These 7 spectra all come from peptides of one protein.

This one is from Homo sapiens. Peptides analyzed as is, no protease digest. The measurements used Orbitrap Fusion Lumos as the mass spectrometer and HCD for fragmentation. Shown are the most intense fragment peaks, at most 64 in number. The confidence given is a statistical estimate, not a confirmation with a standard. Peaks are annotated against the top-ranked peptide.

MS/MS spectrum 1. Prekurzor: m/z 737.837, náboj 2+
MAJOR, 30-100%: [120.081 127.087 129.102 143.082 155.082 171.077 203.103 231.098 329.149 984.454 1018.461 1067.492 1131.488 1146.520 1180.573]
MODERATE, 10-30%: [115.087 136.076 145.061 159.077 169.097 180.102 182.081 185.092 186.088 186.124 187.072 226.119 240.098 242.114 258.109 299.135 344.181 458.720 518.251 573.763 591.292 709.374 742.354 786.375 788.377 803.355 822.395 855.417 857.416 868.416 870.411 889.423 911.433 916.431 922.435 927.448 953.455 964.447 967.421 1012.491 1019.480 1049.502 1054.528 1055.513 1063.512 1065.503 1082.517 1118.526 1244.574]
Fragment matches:
- 182.081: y1 +Y
- 329.149: y2 +F
- 742.354: y5 +REQ
- 870.411: y6 +Q
- 984.454: y7 +N
- 1131.488: y8 +M[+15.9949]
- 1244.574: y9 +I
- 231.098: b2 +TE
- 344.181: b3 +I
- 889.423: b7
- 1018.461: b8 +E
- 1146.520: b9 +Q
- 573.763: b9++
- 967.421: y7-NH3
- 1067.492: y8-CH4SO
- 1180.573: y9-CH4SO
- 1082.517: b9-CH4SO
- 203.103: a2
- 1118.526: a9
- 240.098: int EQ-H2O
- 258.109: int EQ
- 120.081: imm F
- 136.076: imm Y
Best hit: TEIM[+15.9949]NQREQFY [firm]

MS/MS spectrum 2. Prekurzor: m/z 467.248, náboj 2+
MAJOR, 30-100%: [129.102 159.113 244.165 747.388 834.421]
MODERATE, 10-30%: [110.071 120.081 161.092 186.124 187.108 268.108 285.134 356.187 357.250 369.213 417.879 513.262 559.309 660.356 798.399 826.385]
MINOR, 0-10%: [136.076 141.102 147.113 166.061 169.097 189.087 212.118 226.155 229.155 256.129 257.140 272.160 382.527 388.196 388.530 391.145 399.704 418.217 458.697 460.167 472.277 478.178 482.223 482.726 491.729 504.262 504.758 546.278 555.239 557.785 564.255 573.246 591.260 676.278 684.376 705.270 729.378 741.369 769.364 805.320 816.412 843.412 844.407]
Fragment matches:
- 147.113: y1 +K
- 244.165: y2 +P
- 357.250: y3 +L
- 472.277: y4 +D
- 559.309: y5 +S
- 660.356: y6 +T
- 747.388: y7 +S
- 834.421: y8 +S
- 187.108: b2 +VS
- 129.102: y1-H2O
- 226.155: y2-H2O
- 729.378: y7-H2O
- 816.412: y8-H2O
- 169.097: b2-H2O
- 256.129: b3-H2O
- 159.113: a2
- 161.092: int ST-CO
- 189.087: int ST
- 391.145: int STSD
Best hit: VSSTSDLPK [firm]

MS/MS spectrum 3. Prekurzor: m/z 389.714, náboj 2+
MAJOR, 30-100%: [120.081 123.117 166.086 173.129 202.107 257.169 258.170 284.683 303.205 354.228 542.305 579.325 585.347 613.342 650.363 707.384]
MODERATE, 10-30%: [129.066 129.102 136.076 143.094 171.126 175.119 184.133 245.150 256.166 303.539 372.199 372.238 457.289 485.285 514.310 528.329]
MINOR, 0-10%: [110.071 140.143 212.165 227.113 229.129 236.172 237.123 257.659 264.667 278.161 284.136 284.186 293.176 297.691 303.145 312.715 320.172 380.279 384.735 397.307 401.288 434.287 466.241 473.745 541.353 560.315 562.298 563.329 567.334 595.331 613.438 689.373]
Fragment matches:
- 166.086: y1 +F
- 237.123: y2 +A
- 563.329: y5 +RIG
- 650.363: y6 +S
- 707.384: y7 +G
- 129.066: b2 +AG
- 372.199: b4 +SR
- 485.285: b5 +I
- 542.305: b6 +G
- 613.342: b7 +A
- 689.373: y7-H2O
- 595.331: b7-H2O
- 457.289: a5
- 514.310: a6
- 585.347: a7
- 120.081: imm F
Best hit: AGSRIGAF [firm]

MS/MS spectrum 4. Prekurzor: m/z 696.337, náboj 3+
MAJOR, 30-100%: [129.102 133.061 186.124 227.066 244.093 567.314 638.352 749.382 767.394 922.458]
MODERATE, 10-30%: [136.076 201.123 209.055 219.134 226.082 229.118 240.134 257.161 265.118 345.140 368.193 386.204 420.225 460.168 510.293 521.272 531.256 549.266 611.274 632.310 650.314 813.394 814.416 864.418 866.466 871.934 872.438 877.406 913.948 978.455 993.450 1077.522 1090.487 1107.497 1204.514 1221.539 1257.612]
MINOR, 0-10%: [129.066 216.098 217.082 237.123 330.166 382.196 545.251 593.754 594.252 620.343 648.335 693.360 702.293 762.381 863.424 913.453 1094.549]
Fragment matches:
- 219.134: y2 +TV
- 382.196: y3 +Y
- 510.293: y4 +K
- 567.314: y5 +G
- 638.352: y6 +A
- 767.394: y7 +E
- 866.466: y8 +V
- 1094.549: y10 +NN
- 1257.612: y11 +Y
- 693.360: y12++ +K
- 814.416: y14++ +LE
- 871.934: y15++ +D
- 922.458: y16++ +T
- 244.093: b2 +DQ
- 345.140: b3 +T
- 460.168: b4 +D
- 702.293: b6 +LE
- 993.450: b8 +KY
- 1107.497: b9 +N
- 1221.539: b10 +N
- 611.274: b10++
- 201.123: y2-H2O
- 620.343: y6-H2O
- 749.382: y7-H2O
- 1077.522: y10-NH3
- 863.424: y15-NH3++
- 913.453: y16-H2O++
- 913.948: y16-NH3++
- 226.082: b2-H2O
- 227.066: b2-NH3
- 545.251: b9-H2O++
- 1204.514: b10-NH3
- 216.098: a2
- 129.066: int AG
- 186.124: int GK
- 217.082: int TD
- 229.118: int DL
- 237.123: int YT-CO
- 257.161: int AGK
- 265.118: int YT
- 330.166: int TDL
- 386.204: int EAGK
- 420.225: int AGKY
- 136.076: imm Y
- 872.438: y15++ 13C
Best hit: DQTDLEKYNNVEAGKYTV [firm]

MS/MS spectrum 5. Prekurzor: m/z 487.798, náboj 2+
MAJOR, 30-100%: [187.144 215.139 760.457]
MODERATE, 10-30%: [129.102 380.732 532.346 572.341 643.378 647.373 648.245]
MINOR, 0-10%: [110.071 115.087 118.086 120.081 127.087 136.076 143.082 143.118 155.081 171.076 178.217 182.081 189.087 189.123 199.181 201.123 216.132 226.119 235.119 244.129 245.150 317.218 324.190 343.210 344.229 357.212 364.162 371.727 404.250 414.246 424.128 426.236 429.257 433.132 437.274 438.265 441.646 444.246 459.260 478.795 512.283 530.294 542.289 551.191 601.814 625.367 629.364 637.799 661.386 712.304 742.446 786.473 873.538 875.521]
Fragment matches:
- 118.086: y1 +V
- 189.123: y2 +A
- 317.218: y3 +K
- 404.250: y4 +S
- 532.346: y5 +K
- 647.373: y6 +D
- 324.190: y6++
- 760.457: y7 +I
- 380.732: y7++
- 873.538: y8 +I
- 437.274: y8++
- 215.139: b2 +TI
- 786.473: b7
- 429.257: b8++ +A
- 629.364: y6-H2O
- 742.446: y7-H2O
- 371.727: y7-H2O++
- 187.144: a2
- 478.795: precursor-H2O++
- 216.132: int KS
- 244.129: int DK
- 344.229: int KSK
- 357.212: int IDK
- 444.246: int IDKS
Best hit: TIIDKSKAV [firm]

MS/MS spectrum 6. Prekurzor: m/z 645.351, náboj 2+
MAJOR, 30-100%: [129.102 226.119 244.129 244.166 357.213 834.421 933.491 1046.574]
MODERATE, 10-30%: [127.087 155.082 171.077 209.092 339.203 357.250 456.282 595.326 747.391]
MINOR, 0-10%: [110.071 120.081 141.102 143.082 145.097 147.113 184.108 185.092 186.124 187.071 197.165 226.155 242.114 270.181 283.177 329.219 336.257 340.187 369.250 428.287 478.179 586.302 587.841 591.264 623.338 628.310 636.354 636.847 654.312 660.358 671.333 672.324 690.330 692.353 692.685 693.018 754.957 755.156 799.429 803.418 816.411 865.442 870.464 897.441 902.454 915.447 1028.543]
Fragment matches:
- 147.113: y1 +K
- 244.166: y2 +P
- 357.250: y3 +L
- 660.358: y6 +TSD
- 747.391: y7 +S
- 834.421: y8 +S
- 933.491: y9 +V
- 1046.574: y10 +L
- 587.841: y11++ +K
- 244.129: b2 +DK
- 357.213: b3 +L
- 456.282: b4 +V
- 129.102: y1-H2O
- 226.155: y2-H2O
- 816.411: y8-H2O
- 226.119: b2-H2O
- 339.203: b3-H2O
- 340.187: b3-NH3
- 915.447: b9-H2O
- 329.219: a3
- 428.287: a4
Best hit: DKLVSSTSDLPK [firm]

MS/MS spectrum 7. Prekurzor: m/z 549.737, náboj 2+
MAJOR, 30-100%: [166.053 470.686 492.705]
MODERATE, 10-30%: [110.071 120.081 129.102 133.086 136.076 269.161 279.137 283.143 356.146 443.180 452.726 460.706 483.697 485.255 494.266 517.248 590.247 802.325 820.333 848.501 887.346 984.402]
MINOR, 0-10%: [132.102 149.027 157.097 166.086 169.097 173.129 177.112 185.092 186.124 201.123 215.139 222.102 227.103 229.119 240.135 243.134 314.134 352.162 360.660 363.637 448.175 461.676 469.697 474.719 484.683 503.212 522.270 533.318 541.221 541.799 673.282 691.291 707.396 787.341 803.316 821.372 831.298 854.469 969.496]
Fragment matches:
- 166.053: y1 +M[+15.9949]
- 279.137: y2 +I
- 185.092: b2 +SP
- 314.134: b3 +E
- 443.180: b4 +E
- 590.247: b5 +F
- 691.291: b6 +T
- 820.333: b7 +E
- 215.139: y2-CH4SO
- 673.282: b6-H2O
- 802.325: b7-H2O
- 157.097: a2
- 541.221: precursor-NH3++
- 356.146: int PEE
- 503.212: int PEEF
- 120.081: imm F
Best hit: SPEEFTEIM[+15.9949] [firm]

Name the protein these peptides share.
Hydroxymethylglutaryl-CoA synthase, mitochondrial (HMGCS2, P54868).

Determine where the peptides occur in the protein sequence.
DQTDLEKYNNVEAGKYTV (69-86), TIIDKSKAV (133-141), AGSRIGAF (403-410), DKLVSSTSDLPK (436-447), VSSTSDLPK (439-447), SPEEFTEIM (456-464), TEIMNQREQFY (461-471).

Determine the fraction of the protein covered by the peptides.
Coverage = 63/508 residues = 12%.